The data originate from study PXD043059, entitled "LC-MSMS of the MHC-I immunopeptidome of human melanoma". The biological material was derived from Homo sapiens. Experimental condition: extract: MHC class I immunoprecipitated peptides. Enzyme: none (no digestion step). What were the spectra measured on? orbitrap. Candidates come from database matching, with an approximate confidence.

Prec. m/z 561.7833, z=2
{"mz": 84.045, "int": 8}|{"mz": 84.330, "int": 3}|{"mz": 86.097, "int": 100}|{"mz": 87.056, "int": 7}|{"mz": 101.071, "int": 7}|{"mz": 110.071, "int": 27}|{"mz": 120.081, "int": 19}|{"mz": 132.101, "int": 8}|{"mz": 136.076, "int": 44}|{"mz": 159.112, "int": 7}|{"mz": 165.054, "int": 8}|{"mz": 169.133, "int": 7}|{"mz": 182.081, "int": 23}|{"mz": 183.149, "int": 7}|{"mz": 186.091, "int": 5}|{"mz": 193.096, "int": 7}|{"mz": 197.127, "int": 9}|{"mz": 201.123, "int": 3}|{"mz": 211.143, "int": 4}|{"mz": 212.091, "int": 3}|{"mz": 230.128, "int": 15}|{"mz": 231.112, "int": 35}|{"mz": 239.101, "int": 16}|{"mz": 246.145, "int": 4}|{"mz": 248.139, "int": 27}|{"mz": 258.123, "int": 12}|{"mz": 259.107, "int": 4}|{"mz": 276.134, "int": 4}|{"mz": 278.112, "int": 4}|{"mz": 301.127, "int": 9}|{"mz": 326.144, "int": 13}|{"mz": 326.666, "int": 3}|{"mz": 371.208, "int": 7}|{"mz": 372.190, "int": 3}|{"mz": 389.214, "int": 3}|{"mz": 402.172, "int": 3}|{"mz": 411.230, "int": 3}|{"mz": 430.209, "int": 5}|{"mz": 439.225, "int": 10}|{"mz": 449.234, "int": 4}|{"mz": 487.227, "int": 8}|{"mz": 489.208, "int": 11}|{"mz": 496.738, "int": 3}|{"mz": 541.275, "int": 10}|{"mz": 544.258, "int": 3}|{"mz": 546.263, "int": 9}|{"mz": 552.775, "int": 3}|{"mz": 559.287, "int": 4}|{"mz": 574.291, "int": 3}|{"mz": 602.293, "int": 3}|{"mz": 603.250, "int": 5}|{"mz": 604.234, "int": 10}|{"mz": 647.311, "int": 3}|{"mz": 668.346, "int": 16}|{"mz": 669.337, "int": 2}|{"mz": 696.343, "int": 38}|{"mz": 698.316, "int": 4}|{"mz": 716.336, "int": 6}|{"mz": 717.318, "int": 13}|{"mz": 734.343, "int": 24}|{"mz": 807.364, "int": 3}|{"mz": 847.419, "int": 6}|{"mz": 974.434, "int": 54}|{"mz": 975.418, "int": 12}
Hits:
1. QFLSTHYNL [almost certain, 99%]
PTMs: none
Elemental formula: C52H75N13O15
Theoretical neutral mass: 1121.5506 Da
Share of listed intensity explained: 69%
Bond coverage: 6 of 8
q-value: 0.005
Protein match: Lysosomal alpha-glucosidase (GAA, P10253)
Location: 563-571
Species: Homo sapiens
Neutral mass: 1121.552 Da
Order not fixed by the main ion series: Q1-F2, H6-Y7
Interpreted peaks:
* 86.097 = immonium L/I
* 974.434 = b8-NH3
* 136.076 = immonium Y
* 696.343 = b6-H2O
* 248.139 = a2
* 110.071 = immonium H
* 734.343 = y6
* 120.081 = immonium F
* 717.318 = y6-NH3
* 326.144 = internal STH
* 258.123 = b2-H2O
* 489.208 = internal STHY
* 439.225 = internal LSTH
* 301.127 = internal HY
* 546.263 = y4
* 132.101 = y1
* 487.227 = b8-H2O++
* 84.045 = immonium Q-NH3
* 371.208 = b3-H2O
* 101.071 = a1
* 87.056 = immonium N
* 716.336 = y6-H2O
* 847.419 = y7
* 430.209 = b7-H2O++
* 276.134 = b2
* 246.145 = y2
* 449.234 = internal FLST
* 259.107 = b2-NH3
* 559.287 = b5-H2O
* 278.112 = internal YN
* 552.775 = precursor-H2O++
* 201.123 = internal LS
* 402.172 = internal THY
* 372.190 = b3-NH3
* 389.214 = b3
* 647.311 = y5